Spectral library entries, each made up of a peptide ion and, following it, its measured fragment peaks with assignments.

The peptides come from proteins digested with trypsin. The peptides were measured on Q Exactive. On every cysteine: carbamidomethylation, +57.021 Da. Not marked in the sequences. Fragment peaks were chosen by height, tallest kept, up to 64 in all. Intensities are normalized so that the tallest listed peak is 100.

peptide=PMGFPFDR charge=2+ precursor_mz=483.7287
153.102 = 100%,
157.108 = 2% y1-H2O+,
158.056 = 1%,
158.092 = 6% y1-NH3+,
171.113 = 1%,
173.128 = 2%,
175.119 = 67% y1+,
177.102 = 2%,
181.097 = 2%,
183.150 = 1%,
189.069 = 3% int MG,
199.054 = 1%,
199.180 = 16%,
201.105 = 67% a2+,
203.100 = 2%,
210.334 = 2%,
215.114 = 2%,
217.133 = 12% int FP-CO,
221.092 = 1%,
227.175 = 3%,
229.100 = 21% b2+,
230.111 = 3%,
231.098 = 1%,
245.128 = 9% int FP,
255.109 = 2%,
255.144 = 1%,
267.637 = 2% y4++,
273.119 = 6% y2-NH3+,
284.196 = 2%,
286.121 = 31% b3+,
290.144 = 3% y2+,
302.149 = 3% int GFP,
308.143 = 4%,
336.137 = 2% int MGF,
345.225 = 1%,
360.154 = 13% int PFD,
362.182 = 1%,
377.181 = 5%,
378.168 = 1%,
405.194 = 11% a4+,
420.187 = 4% y3-NH3+,
433.189 = 3% b4+,
437.213 = 4% y3+,
458.308 = 2%,
466.234 = 1%,
474.234 = 8%,
499.228 = 2%,
500.215 = 3%,
516.253 = 2% y4-H2O+,
517.240 = 32% y4-NH3+,
534.266 = 62% y4+,
567.287 = 5%,
664.308 = 2% y5-NH3+,
680.378 = 1%,
681.333 = 10% y5+,
719.384 = 1%,
720.367 = 2%,
721.339 = 3%,
737.394 = 17%,
738.357 = 98% y6+,
852.369 = 3% y7-NH3+,
869.396 = 65% y7+,
870.216 = 2%,
879.372 = 2%
P(correct): 99%